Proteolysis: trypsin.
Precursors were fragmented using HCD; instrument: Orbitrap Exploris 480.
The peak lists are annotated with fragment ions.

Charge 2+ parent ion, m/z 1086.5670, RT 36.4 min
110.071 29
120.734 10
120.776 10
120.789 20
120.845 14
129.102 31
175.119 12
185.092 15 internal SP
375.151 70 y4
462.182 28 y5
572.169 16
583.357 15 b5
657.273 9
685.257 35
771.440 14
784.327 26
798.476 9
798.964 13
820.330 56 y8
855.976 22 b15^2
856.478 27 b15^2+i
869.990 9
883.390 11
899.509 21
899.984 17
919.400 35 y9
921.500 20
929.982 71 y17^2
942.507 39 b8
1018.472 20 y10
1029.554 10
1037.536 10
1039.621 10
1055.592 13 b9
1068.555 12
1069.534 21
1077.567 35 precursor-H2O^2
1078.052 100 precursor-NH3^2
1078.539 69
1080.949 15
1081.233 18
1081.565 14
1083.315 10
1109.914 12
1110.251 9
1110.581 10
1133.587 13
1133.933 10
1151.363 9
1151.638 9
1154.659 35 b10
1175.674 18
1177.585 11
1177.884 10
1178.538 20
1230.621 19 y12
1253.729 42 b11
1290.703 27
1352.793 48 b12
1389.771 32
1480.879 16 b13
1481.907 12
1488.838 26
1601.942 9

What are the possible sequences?
VVDIRPFDLVVVKDDSPSGD - 99%

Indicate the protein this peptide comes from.
NfeD-like C-terminal domain-containing protein (Amuc_1624, B2UM00), residues 459 to 478.

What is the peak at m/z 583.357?
The peak at m/z 583.357 comes from b5, that is, the first 5 residues (VVDIR), charge 1+.